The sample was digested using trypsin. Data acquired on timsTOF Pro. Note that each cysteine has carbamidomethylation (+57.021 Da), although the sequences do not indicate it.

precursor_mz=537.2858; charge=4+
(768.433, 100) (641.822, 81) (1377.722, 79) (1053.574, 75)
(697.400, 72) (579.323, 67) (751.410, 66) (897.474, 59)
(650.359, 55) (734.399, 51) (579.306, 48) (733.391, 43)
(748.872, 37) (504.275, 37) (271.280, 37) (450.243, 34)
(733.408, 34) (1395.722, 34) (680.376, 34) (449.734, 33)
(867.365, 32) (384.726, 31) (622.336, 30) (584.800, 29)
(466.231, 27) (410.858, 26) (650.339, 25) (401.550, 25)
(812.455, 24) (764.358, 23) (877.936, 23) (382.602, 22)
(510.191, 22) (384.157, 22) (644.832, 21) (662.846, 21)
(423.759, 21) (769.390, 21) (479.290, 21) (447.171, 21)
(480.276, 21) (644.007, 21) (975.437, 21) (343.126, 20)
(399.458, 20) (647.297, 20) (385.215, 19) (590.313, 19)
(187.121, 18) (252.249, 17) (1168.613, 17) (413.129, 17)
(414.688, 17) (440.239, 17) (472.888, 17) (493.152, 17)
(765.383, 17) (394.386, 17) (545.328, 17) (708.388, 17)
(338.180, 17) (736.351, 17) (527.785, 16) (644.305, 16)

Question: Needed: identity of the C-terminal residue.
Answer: The residue is lysine (K).

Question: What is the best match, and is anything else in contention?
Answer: {"TVHGALATLNDGVEAPRPAEK": 0.99}

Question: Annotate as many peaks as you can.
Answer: {"697.40": "y6", "768.43": "y7", "384.73": "y7++", "897.47": "y8", "1053.57": "y10", "584.80": "y11++", "641.82": "y12++", "1395.72": "y13", "338.18": "b3", "579.32": "b6", "650.36": "b7", "751.41": "b8", "680.38": "y6-NH3", "440.24": "y8-H2O++", "1377.72": "y13-H2O", "733.39": "b8-H2O", "765.38": "b16-NH3++"}